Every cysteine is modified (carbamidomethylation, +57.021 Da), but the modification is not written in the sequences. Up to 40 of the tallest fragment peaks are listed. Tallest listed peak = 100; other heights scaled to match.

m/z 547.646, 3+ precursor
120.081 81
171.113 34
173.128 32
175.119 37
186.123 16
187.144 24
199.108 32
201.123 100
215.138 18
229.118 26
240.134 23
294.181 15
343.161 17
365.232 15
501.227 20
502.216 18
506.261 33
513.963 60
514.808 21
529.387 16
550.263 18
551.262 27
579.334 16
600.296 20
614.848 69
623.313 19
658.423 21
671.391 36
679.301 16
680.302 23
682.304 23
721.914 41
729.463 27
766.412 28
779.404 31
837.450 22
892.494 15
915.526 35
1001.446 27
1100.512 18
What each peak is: 175.119 y1+ | 529.387 y4+ | 658.423 y5+ | 729.463 y6+ | 365.232 y6++ | 915.526 y8+ | 514.808 y9++ | 579.334 y10++ | 614.848 y11++ | 671.391 y12++ | 721.914 y13++ | 513.963 y14+++ | 199.108 b2+ | 171.113 a2+
Interpretation: TPTLAELGEAELLKR, 0.99
Backbone bonds with an ion: 11 of 14; Residues the ladder does not order: G8-E9, L12-K14

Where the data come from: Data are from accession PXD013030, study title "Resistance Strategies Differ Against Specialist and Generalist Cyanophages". Recorded for this sample: organism: Synechococcus; treatment: uninfected. The peptides result from digestion with trypsin. Measured on Q Exactive (HCD).